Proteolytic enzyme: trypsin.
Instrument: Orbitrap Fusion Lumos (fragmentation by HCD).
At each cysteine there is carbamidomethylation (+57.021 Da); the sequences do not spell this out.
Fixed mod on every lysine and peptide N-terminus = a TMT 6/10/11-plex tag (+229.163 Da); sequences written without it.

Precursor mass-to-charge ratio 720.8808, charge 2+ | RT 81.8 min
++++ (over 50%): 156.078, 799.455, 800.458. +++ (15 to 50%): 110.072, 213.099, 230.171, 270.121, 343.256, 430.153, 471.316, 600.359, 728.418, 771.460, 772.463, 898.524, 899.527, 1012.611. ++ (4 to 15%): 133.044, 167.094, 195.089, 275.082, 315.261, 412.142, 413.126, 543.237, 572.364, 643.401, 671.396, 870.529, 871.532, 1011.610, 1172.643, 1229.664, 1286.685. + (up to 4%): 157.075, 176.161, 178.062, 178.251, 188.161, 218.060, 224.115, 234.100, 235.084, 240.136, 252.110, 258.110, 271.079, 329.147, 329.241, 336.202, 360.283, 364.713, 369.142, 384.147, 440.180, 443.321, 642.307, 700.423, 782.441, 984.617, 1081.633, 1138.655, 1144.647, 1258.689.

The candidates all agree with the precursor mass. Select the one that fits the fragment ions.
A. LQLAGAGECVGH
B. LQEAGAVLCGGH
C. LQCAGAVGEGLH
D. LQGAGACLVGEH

LQEAGAVLCGGH, candidate B.

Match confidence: 99%
Peak identities: immonium H at 110.072; immonium C(cam) at 133.044; y1 at 156.078; y2-H2O at 195.089; y2 at 213.099; int. CG at 218.060; whole tag at 230.171; y3-H2O at 252.110; int. QE at 258.110; y3 at 270.121; int. CGG at 275.082; a1 at 315.261; int. QEA at 329.147; b1 at 343.256; y4-H2O at 412.142; y4 at 430.153; a2 at 443.321; b2 at 471.316; y5 at 543.237; a3 at 572.364; b3 at 600.359; y6 at 642.307; a4 at 643.401; b4 at 671.396; a5 at 700.423; b5 at 728.418; a6 at 771.460; b6 at 799.455; a7 at 870.529; b7 at 898.524; b8 at 1011.610